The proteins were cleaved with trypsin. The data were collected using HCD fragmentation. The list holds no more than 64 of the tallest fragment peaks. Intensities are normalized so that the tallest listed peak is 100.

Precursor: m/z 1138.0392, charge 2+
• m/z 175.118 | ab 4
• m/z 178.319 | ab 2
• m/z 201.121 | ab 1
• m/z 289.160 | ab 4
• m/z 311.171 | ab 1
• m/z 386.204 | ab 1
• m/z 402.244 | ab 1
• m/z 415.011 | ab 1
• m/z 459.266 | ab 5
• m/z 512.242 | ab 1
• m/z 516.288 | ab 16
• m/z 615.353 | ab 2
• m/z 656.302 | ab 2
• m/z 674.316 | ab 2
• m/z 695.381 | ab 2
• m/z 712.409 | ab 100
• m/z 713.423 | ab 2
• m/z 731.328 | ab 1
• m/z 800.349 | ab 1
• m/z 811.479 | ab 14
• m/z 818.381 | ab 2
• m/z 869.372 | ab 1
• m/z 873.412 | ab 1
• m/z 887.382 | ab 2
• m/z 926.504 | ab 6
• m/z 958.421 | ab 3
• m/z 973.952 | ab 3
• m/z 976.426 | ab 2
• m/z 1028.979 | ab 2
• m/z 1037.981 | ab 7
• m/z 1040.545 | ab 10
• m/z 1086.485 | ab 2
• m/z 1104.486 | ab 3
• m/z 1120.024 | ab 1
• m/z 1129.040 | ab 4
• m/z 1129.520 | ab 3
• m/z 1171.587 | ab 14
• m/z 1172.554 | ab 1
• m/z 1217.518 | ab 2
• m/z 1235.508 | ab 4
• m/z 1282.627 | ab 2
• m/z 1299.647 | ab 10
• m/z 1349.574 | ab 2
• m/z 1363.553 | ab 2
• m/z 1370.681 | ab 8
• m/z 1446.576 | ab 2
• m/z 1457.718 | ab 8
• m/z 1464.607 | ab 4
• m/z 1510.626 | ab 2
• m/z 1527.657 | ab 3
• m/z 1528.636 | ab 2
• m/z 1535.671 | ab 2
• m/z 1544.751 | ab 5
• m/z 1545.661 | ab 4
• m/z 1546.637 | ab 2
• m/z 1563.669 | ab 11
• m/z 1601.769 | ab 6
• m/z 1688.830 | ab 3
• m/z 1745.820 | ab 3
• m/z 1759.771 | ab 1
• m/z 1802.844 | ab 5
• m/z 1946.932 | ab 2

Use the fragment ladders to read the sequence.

The 2+ precursor ion, m/z 1138.0392, has neutral mass 2274.064 Da.

Beginning at water plus a proton (19.018), read the y ions from the C-terminus:
y1 175.118: +156.100 = R
y2 289.160: +114.042 = N
y3 402.244: +113.084 = L/I
y4 459.266: +57.022 = G
y5 516.288: +57.022 = G
y6 615.353: +99.065 = V
y7 712.409: +97.056 = P
y8 811.479: +99.070 = V
y9 926.504: +115.025 = D
y10 1040.545: +114.041 = N
y11 1171.587: +131.042 = M
y12 1299.647: +128.060 = Q
y13 1370.681: +71.034 = A
y14 1457.718: +87.037 = S
y15 1544.751: +87.033 = S
y16 1601.769: +57.018 = G
y18 1745.820: +144.051 = a gap, perhaps G + S
y19 1802.844: +57.024 = G
Final y -> MH+: 472.23 = a gap (residues unknown)

b series from the N-terminal end, starting value H+ (1.007):
b2 201.121: +200.114 = a gap, perhaps L/I + S, or T + V
b4 386.204: +185.083 = a gap, perhaps A + N, or G + Q
b 674.316: +288.112 = a gap (residues unknown)
b 731.328: +57.012 = G
b 976.426: +245.098 = a gap, perhaps M + N
b 1104.486: +128.060 = Q
b 1349.574: +245.088 = a gap, perhaps M + N
b 1464.607: +115.033 = D
b 1563.669: +99.062 = V
b 1759.771: +196.102 = a gap, perhaps P + V

b 386.204 plus y 1802.844 differs from the neutral mass plus two protons by 87.03 = S

Result: [200.114][185.083]SG[144.051]GSSAQMNDVPVGGLNR, incomplete where a mass is shown. L stands for leucine or isoleucine, which have the same mass.

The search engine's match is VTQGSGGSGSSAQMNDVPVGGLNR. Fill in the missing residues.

200.114: VT, 200.116 by calculation
185.083: QG, 185.080 by calculation
144.051: GS, 144.053 by calculation
Its calculated mass is 2274.066 Da, and the precursor gives 2274.064.

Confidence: 99%
Annotated peaks: 175.118 [y1], 201.121 [b2], 289.160 [y2], 311.171 [b3-H2O], 386.204 [b4], 402.244 [y3], 459.266 [y4], 512.242 [b6-H2O], 516.288 [y5], 615.353 [y6], 656.302 [b8-H2O], 674.316 [b8], 695.381 [y7-NH3], 712.409 [y7], 731.328 [b9], 800.349 [b10-H2O], 811.479 [y8], 873.412 [y18++], 887.382 [b11-H2O], 926.504 [y9], 958.421 [b12-H2O], 973.952 [y21++], 976.426 [b12], 1028.979 [y22-H2O++], 1037.981 [y22++], 1040.545 [y10], 1086.485 [b13-H2O], 1104.486 [b13], 1129.040 [parent-H2O++], 1129.520 [parent-NH3++], 1171.587 [y11], 1217.518 [b14-H2O], 1282.627 [y12-NH3], 1299.647 [y12], 1349.574 [b15], 1370.681 [y13], 1446.576 [b16-H2O], 1457.718 [y14], 1464.607 [b16], 1535.671 [a17], 1544.751 [y15], 1545.661 [b17-H2O], 1546.637 [b17-NH3], 1563.669 [b17], 1601.769 [y16], 1745.820 [y18], 1759.771 [b19], 1802.844 [y19]